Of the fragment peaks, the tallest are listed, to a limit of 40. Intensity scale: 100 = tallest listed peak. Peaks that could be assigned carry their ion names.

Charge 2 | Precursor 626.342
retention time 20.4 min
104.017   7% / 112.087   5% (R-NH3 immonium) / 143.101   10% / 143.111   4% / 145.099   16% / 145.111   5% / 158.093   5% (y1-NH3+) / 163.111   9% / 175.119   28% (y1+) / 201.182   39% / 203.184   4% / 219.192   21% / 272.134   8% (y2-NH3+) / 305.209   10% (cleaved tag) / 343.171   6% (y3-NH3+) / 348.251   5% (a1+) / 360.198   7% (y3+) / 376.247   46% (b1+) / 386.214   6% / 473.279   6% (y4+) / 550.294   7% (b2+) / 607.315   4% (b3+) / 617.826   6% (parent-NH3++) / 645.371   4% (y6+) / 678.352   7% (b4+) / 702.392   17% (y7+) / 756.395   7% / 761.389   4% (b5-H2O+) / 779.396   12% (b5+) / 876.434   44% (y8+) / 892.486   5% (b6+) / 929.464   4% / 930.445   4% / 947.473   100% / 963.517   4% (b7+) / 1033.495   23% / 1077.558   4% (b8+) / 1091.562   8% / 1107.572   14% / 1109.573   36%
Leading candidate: [iTRAQ8plex]-AC[Propionamide]GATIANR (confidence 90%)
PTMs: an iTRAQ 8-plex tag on the N-terminus and propionamide on C2; Elemental formula: C44[13C]7H90N17[15N]O16S; Calculated monoisotopic mass: 1250.6708 Da; Intensity explained: 43%; Cleavages seen: 8 of 8; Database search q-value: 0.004; Neutral mass: 1250.669 Da

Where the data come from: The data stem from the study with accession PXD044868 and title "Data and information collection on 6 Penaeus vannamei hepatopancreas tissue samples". organism=Penaeus vannamei. Enzymatic digestion was performed using trypsin. Mass spectrometer: Q Exactive HF.